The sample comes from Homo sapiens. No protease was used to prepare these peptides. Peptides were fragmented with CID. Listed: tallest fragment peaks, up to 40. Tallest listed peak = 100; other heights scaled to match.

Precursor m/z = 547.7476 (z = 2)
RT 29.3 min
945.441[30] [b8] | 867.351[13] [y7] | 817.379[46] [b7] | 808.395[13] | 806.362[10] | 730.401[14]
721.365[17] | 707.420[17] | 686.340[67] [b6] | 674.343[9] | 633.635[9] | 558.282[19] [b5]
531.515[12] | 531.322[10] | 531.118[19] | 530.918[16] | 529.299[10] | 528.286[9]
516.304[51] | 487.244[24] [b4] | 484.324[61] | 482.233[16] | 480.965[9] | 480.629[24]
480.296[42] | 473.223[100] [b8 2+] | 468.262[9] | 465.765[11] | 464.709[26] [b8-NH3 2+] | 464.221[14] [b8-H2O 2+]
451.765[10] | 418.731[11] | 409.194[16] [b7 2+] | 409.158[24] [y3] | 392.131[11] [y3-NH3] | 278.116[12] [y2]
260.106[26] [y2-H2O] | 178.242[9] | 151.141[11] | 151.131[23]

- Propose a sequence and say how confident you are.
    ARMQAQMQM (99%)

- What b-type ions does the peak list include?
  b4, b5, b6, b7 and b8.

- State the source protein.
  Septin-2 (SEPTIN2, Q15019), residues 337 to 345.